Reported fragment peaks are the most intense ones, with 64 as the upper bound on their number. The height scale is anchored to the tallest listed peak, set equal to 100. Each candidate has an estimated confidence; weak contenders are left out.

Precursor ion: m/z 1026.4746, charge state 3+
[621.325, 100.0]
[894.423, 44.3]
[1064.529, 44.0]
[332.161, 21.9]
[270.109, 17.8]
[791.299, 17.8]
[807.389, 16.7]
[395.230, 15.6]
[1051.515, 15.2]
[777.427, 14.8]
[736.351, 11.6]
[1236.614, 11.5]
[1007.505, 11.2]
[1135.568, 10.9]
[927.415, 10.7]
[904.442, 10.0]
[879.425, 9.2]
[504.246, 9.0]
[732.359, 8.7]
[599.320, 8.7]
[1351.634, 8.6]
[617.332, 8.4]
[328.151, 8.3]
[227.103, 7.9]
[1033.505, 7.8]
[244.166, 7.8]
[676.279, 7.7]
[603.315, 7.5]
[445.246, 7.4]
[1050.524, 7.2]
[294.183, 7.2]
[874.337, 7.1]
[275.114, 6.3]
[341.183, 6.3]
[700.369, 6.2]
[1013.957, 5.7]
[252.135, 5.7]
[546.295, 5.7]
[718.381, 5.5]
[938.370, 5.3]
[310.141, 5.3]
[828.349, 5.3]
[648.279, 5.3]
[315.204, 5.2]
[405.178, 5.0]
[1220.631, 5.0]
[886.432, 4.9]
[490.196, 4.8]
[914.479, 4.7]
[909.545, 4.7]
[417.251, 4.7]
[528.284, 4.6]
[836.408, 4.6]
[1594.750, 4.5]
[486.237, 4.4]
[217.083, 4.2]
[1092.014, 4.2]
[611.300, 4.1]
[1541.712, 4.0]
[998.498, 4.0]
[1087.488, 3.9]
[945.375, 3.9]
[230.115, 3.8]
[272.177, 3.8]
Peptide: ATPAYLTGEFPGDYGWDTAGLSADPETFK
P(correct): 99%
Close rivals: none in contention
Formula: C141H197N31O47
Matched intensity: 74%
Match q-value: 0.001
Termini: one end was not made by the enzyme
Residues the ladder does not order: A1-A4, G8-E9, P11-Y14, G15-W16, P25-E26, F28-K29
Peak assignments: 217.083 int. DT, 227.103 int. PE, 230.115 int. TAG, 252.135 b3-H2O, 270.109 int. PGD, 294.183 y2, 310.141 int. PET-H2O, 328.151 int. PET, 332.161 int. PAY, 341.183 b4, 395.230 y3, 445.246 int. PAYL, 486.237 b5-H2O, 490.196 int. PGDYG, 504.246 b5, 546.295 int. PAYLT, 599.320 b6-H2O, 603.315 y5-H2O, 617.332 b6, 621.325 y5, 676.279 int. PGDYGW, 700.369 b7-H2O, 718.381 b7, 736.351 y6, 807.389 y7, 886.432 b9-H2O, 894.423 y8, 904.442 b9, 1007.505 y9, 1013.957 y19(2+), 1033.505 b10-H2O, 1051.515 b10, 1064.529 y10, 1087.488 y20(2+), 1135.568 y11, 1236.614 y12, 1351.634 y13, 1594.750 y15

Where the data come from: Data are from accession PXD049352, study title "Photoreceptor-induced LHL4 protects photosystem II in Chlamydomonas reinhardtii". The sample under study is from Chlamydomonas reinhardtii. Proteins were digested with trypsin. The data come from Orbitrap Exploris 480.